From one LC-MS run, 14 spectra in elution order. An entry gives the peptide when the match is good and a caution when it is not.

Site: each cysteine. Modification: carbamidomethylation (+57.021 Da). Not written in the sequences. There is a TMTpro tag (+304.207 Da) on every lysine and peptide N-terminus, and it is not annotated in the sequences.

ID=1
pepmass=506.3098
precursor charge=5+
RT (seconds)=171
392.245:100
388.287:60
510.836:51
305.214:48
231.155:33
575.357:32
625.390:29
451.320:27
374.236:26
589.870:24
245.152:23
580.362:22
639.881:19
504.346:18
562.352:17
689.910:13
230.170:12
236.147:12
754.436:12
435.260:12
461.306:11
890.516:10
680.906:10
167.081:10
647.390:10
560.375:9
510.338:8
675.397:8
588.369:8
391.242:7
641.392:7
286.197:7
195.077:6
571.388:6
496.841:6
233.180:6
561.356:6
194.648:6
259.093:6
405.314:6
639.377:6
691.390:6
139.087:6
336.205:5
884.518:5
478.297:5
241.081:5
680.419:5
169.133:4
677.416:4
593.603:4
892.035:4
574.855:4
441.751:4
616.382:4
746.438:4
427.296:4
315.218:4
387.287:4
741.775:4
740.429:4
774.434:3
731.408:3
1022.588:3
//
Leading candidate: SPVKEEAKS[Dehydrated]PEK, 0.85
Fragment matches:
- y1+, 451.32
- y2+, 580.36
- y3+, 677.42
- y4+, 746.44
- y5++, 589.87
- y6++, 625.39
- y7++, 689.91
- y8++, 754.44
- y9+++, 647.39
- y10+++, 680.42
- b1+, 392.25
- b3+, 588.37
- b4++, 510.84
- b5++, 575.36
- b6++, 639.88
- b7++, 675.40
- y2-H2O+, 562.35
- y6-H2O++, 616.38
- y7-H2O++, 680.91
- a2+, 461.31
- a3+, 560.38
- internal S[Dehydrated]P-CO, 139.09
- internal S[Dehydrated]P, 167.08
- internal EE-H2O, 241.08
- internal EE, 259.09
- internal AK, 504.35
- internal KEE, 691.39
- whole tag, 305.21

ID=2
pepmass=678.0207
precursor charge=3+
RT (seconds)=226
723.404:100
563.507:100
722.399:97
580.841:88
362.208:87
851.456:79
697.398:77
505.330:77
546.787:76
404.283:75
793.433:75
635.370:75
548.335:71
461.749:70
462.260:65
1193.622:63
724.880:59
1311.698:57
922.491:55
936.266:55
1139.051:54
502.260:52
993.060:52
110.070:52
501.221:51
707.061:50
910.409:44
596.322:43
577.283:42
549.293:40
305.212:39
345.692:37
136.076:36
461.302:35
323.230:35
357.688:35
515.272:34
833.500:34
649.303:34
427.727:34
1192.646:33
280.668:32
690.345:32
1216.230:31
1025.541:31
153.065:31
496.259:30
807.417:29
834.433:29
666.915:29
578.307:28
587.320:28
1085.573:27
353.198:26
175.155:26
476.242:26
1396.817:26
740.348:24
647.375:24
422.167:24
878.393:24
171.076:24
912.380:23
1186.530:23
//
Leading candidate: VTMSQASTEASSD[Dehydrated]K, 0.85
Fragment matches:
- y2+, 548.34
- y3+, 635.37
- y4+, 722.40
- y5+, 793.43
- y6++, 461.75
- b1+, 404.28
- b2+, 505.33
- b4+, 723.40
- b5+, 851.46
- b6+, 922.49
- y8-H2O++, 546.79
- y11-NH3++, 690.35
- b5-NH3+, 834.43
- whole tag, 305.21

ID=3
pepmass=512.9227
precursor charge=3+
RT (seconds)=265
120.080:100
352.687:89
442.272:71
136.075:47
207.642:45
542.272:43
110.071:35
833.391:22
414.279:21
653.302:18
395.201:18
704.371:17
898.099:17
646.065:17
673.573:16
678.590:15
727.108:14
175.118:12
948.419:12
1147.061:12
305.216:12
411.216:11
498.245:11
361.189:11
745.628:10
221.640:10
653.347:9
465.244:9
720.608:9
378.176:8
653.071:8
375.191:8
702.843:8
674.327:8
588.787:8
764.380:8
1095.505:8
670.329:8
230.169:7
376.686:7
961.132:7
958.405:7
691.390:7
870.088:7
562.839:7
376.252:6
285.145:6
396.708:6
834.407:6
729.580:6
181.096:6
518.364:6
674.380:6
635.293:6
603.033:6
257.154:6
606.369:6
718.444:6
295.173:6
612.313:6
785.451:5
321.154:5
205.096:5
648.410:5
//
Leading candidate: HFDYQFGYR, 0.99
Fragment matches:
- y1+, 175.12
- y3+, 395.20
- y4+, 542.27
- y5+, 670.33
- y6+, 833.39
- y7+, 948.42
- b1+, 442.27
- b1++, 221.64
- b2++, 295.17
- b3+, 704.37
- b3++, 352.69
- b5++, 498.25
- y2-NH3+, 321.15
- y3-NH3+, 378.18
- y5-NH3+, 653.30
- a1+, 414.28
- internal FG, 205.10
- imm H, 110.07
- imm F, 120.08
- imm Y, 136.08
- whole tag, 305.22

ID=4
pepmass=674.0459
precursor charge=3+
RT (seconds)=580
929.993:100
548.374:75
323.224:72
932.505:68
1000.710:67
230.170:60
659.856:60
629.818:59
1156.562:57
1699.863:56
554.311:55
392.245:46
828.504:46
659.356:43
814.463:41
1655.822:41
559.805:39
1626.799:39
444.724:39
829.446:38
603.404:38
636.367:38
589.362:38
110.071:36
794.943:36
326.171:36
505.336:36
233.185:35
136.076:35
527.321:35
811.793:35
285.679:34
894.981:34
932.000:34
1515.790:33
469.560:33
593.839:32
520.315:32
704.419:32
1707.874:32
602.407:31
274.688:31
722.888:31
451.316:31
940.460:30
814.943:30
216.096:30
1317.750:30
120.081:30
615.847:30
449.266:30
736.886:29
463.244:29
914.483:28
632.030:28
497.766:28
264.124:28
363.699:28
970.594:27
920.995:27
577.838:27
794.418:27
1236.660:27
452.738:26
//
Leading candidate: SIMTEQLETIPK, carrying a sodium ion in place of a proton (+21.982 Da) at an undetermined site, 0.40
Fragment matches:
- y1+, 451.32
- y2+, 548.37
- y2++, 274.69
- y7++, 577.84
- y10+, 1515.79
- y11++, 814.94
- b1+, 392.25
- b2+, 505.34
- b3+, 636.37

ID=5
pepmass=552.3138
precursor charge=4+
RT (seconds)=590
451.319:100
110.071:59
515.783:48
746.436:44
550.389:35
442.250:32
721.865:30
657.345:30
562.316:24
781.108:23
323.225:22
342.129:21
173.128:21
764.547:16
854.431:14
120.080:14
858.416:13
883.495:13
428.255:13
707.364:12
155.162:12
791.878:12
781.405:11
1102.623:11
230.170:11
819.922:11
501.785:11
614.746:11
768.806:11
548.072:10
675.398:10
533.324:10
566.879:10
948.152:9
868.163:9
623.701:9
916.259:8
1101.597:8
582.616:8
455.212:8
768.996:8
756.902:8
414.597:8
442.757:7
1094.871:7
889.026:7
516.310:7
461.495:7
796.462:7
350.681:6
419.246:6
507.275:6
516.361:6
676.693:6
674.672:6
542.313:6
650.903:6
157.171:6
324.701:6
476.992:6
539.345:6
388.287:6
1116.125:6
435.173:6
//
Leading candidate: LDVNHFAPDELTVK, 0.99
Fragment matches:
- y1+, 451.32
- y2+, 550.39
- b2+, 533.32
- b4+, 746.44
- b5+, 883.50
- b5++, 442.25
- b6++, 515.78
- b7+, 1101.60
- b9++, 657.35
- b10++, 721.87
- b6-NH3++, 507.28
- b12-H2O++, 819.92
- internal PDE, 342.13
- internal PDEL, 455.21
- imm H, 110.07
- imm F, 120.08

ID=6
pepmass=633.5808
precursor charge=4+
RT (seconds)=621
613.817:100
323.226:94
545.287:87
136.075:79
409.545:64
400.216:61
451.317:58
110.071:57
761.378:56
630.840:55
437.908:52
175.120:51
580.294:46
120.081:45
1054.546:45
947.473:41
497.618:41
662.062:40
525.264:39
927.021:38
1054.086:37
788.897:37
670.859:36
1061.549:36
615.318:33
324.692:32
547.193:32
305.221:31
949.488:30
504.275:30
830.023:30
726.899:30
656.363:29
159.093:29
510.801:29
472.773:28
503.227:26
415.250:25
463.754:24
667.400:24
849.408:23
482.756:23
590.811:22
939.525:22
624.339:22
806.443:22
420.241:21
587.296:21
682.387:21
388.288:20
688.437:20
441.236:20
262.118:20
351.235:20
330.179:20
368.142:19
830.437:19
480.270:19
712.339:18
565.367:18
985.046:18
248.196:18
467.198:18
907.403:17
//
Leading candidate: RQVM[Oxidation]EQHQQQRQESLER as its M+1 isotope, 0.90
Fragment matches:
- y1+, 175.12
- y4+, 504.28
- y6+, 761.38
- y9++, 587.30
- b3+, 688.44
- b5++, 482.76
- b7++, 615.32
- b12++, 949.49
- y3-NH3+, 400.22
- b5-NH3+, 947.47
- imm H, 110.07

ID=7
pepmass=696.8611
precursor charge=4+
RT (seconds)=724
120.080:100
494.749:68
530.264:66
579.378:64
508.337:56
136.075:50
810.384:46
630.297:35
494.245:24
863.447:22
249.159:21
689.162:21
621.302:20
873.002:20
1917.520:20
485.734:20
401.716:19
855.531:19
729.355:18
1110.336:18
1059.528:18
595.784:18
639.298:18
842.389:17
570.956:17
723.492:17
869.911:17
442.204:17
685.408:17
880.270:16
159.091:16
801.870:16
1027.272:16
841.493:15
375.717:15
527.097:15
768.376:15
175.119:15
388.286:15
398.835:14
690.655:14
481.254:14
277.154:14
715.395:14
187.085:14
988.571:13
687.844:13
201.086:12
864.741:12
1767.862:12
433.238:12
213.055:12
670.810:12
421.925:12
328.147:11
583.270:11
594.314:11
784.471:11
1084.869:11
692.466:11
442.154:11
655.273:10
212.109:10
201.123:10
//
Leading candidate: IM[Oxidation]NGEADAMSLDGGFVYIAGK as its M+1 isotope, 0.40 or IMNGEADAM[Oxidation]SLDGGFVYIAGK as its M+1 isotope, 0.20
Same sequence; the site is what is uncertain.
Fragment matches for the first candidate:
- y2+, 508.34
- y3+, 579.38
- y4+, 692.47
- y5+, 855.53
- imm F, 120.08
- imm Y, 136.08

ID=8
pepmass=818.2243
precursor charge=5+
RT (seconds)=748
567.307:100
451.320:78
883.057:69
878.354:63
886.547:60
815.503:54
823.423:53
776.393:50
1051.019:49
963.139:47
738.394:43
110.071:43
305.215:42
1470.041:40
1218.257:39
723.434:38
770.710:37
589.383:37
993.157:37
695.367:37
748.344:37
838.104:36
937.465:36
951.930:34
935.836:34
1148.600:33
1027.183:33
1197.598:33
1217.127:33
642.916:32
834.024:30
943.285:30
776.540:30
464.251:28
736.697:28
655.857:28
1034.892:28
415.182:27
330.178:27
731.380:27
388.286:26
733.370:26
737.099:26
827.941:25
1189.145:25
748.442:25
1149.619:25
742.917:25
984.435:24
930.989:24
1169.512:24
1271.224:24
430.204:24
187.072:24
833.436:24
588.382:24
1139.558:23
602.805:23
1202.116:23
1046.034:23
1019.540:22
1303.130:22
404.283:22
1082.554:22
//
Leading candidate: FDQQCGELDVYKVETIGDAYCVAGGLHK as its M+2 isotope, 0.90
Fragment matches:
- y1+, 451.32
- y2+, 588.38
- y5+, 815.50
- y6+, 886.55
- y12++, 776.39
- y23+++, 1034.89
- b2+, 567.31
- b3+, 695.37
- b4+, 823.42
- b7+, 1169.51
- b15-H2O++, 1202.12
- internal GELD, 415.18
- imm H, 110.07
- whole tag, 305.22
- y2+ 13C, 589.38

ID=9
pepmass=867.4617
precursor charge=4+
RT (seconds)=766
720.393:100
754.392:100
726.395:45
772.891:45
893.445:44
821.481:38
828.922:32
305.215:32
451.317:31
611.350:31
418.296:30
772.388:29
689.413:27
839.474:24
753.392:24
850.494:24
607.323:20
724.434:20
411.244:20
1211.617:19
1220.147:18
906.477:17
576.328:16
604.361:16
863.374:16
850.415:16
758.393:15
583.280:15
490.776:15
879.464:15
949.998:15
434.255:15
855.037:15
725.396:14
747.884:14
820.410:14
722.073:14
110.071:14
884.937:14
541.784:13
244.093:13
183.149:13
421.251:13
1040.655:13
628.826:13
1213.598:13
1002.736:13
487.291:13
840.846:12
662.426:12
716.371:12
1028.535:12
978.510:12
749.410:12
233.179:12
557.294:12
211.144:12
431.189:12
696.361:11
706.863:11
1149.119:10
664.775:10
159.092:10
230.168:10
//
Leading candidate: EAALHTADTSQNIELGVSLENFPLCK as its M+1 isotope, 0.98
Fragment matches:
- y1+, 451.32
- y2+, 611.35
- y3+, 724.43
- y4+, 821.48
- y4++, 411.24
- y7+, 1211.62
- b1+, 434.26
- b3+, 576.33
- b4+, 689.41
- b8++, 557.29
- b12++, 772.39
- b13++, 828.92
- b14++, 893.45
- b15++, 950.00
- b16++, 978.51
- b2-H2O+, 487.29
- b7-H2O++, 490.78
- b11-NH3++, 706.86
- b13-NH3++, 820.41
- b14-NH3++, 884.94
- internal TSQN, 431.19
- imm H, 110.07
- whole tag, 305.22
- b12++ 13C, 772.89

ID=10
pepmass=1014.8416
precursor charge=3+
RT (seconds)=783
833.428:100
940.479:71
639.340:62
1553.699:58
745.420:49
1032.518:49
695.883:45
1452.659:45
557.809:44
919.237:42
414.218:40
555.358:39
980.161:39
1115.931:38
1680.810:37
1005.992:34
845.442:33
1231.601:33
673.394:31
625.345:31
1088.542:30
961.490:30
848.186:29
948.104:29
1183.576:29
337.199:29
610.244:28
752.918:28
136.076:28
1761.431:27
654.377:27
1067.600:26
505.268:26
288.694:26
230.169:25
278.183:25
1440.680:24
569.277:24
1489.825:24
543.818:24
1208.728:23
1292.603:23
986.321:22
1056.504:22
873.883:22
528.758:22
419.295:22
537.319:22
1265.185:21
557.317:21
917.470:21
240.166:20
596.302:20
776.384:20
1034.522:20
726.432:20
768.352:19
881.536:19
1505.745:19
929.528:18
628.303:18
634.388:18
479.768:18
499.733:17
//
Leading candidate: RPN[Deamidated]GDIVGYLVTCEMAQGGGPATAFR, 0.98
Fragment matches:
- y9+, 833.43
- y10+, 961.49
- y11+, 1032.52
- y13+, 1292.60
- y14+, 1452.66
- y15+, 1553.70
- b3+, 673.39
- b3++, 337.20
- b5+, 845.44
- b6++, 479.77
- b8++, 557.81
- b9++, 639.34
- b10++, 695.88
- b11+, 1489.83
- b11++, 745.42
- b14++, 940.48
- b15++, 1005.99
- y15-H2O++, 768.35
- b5-H2O++, 414.22
- imm Y, 136.08

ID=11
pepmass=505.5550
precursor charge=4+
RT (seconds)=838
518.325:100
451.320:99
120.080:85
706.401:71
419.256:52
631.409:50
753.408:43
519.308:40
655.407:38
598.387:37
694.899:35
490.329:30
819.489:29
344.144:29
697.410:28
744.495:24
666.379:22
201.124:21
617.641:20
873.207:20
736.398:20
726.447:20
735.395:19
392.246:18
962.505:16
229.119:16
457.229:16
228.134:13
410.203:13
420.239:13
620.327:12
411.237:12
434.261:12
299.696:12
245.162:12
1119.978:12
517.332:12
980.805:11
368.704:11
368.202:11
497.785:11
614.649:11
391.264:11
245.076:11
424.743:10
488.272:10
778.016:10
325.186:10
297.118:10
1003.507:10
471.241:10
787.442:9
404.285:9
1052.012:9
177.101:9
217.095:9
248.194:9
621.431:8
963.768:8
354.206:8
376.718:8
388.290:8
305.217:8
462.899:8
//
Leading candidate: NVLIVEDIIDT[Dehydrated]GK, 0.40 or NVLIVEDIID[Dehydrated]TGK, 0.30
Same sequence; the site is what is uncertain.
Fragment matches for the first candidate:
- y1+, 451.32
- y4+, 706.40
- y5+, 819.49
- y10++, 694.90
- b1+, 419.26
- b2+, 518.33
- b3+, 631.41
- b4+, 744.50
- a1+, 391.26
- a2+, 490.33
- internal VED, 344.14
- internal IVED, 457.23
- internal EDII, 471.24

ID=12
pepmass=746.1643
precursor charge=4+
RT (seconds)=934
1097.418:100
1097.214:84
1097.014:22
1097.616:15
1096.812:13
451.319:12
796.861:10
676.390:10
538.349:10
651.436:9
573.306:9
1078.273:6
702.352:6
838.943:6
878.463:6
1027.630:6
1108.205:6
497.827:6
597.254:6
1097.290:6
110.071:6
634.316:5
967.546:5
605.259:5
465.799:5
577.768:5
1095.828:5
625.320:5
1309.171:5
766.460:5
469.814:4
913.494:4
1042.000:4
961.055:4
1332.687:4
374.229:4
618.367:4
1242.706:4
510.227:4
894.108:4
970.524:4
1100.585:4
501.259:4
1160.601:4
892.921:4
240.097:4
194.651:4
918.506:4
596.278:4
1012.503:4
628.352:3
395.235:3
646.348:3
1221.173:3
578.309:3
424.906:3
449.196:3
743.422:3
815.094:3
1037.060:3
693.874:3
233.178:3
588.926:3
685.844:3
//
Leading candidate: IEELENLLQQGGSGVIETDLSK as its M+1 isotope, 0.85
Fragment matches:
- y1+, 451.32
- y2+, 538.35
- y3+, 651.44
- y4+, 766.46
- b3+, 676.39
- b5+, 918.51

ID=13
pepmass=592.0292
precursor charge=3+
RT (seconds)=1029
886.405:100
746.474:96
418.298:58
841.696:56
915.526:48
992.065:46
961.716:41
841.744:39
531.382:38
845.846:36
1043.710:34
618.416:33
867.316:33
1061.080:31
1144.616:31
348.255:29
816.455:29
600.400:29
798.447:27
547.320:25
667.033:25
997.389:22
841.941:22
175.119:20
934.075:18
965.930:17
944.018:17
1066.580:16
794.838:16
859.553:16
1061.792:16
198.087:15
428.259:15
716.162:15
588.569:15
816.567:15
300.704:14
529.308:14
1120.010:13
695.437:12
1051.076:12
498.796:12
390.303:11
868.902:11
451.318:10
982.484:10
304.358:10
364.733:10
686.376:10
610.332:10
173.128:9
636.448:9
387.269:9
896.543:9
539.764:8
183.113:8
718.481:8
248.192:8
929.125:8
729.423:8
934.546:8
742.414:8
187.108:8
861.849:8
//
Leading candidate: LISQIVSSITAS[Dehydrated]LR, 0.50 or LISQIVSS[Dehydrated]ITASLR, 0.20 or LISQIVSSIT[Dehydrated]ASLR, 0.10 or LISQIVS[Dehydrated]SITASLR, 0.05
Same sequence; the site is what is uncertain.
Fragment matches for the first candidate:
- y1+, 175.12
- y4+, 428.26
- y5+, 529.31
- y7+, 729.42
- y8+, 816.46
- y9+, 915.53
- b1+, 418.30
- b2+, 531.38
- b3+, 618.42
- b4+, 746.47
- b5+, 859.55
- y8-H2O+, 798.45
- b3-H2O+, 600.40
- a1+, 390.30
- a4+, 718.48

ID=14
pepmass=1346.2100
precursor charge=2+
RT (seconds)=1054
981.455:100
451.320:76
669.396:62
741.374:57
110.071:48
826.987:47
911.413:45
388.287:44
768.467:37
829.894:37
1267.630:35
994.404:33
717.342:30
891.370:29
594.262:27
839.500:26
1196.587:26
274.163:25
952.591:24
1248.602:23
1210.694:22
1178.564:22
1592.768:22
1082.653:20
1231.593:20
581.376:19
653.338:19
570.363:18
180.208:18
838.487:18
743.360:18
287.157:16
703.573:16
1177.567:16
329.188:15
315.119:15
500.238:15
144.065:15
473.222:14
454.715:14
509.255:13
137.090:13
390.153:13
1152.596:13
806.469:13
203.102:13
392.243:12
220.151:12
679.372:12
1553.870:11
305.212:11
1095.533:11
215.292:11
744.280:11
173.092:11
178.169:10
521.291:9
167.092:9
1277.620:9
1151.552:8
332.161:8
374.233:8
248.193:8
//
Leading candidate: SEMEEALTAITEELAVSMK as its M+1 isotope, 0.90
Fragment matches:
- y1+, 451.32
- y3+, 669.40
- y4+, 768.47
- y5+, 839.50
- y6+, 952.59
- b1+, 392.24
- b2+, 521.29
- b6+, 981.46
- b8-H2O+, 1177.57
- b9-H2O+, 1248.60
- b8-H2O+ 13C, 1178.56

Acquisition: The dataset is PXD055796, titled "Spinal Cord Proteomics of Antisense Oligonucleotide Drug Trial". Species sampled: Homo sapiens. Conditions of this sample: run type: fraction series; material: spinal cord tissue; extract: high-pH reversed-phase peptide fraction; fraction: 86. Digest: trypsin. The fragmentation method was HCD, and the measurements were made on Orbitrap Astral.